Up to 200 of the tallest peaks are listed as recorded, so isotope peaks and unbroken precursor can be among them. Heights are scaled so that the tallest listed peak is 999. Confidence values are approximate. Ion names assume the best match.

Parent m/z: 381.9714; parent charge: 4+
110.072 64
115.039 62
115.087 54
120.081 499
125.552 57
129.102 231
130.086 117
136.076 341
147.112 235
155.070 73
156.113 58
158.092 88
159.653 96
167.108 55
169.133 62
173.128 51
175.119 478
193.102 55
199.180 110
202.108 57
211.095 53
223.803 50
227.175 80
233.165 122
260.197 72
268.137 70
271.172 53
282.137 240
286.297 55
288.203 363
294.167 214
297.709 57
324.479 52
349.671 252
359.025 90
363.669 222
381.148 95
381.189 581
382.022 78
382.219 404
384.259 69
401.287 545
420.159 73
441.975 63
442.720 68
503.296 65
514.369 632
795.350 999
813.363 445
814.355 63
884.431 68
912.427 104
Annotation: 175.12 y1+ +R | 288.20 y2+ +L | 401.29 y3+ +L | 514.37 y4+ +L | 294.17 b2+ +RH | 282.14 b4++ +PD[+57.0215] | 363.67 b5++ +Y | 813.36 b6+ +S | 912.43 b7+ +V | 158.09 y1-NH3+ | 384.26 y3-NH3+ | 795.35 b6-H2O+ | 884.43 a7+ | 199.18 int(LL-CO) | 227.18 int(LL) | 110.07 immonium H | 136.08 immonium Y
Candidates: {"RHPD[+57.0215]YSVVLLLR": 0.50, "[+57.0215]-RHPDYSVVLLLR": 0.20, "RH[+57.0215]PDYSVVLLLR": 0.05}
Same sequence; the site is what is uncertain.
Precursor neutral mass: 1523.856 Da

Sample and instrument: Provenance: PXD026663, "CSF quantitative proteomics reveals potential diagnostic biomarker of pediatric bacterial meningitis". Source organism: Homo sapiens. Proteins were proteolysed with trypsin. Recorded on Q Exactive. Where isotope peaks gave a fragment's charge, it was converted to its singly charged m/z.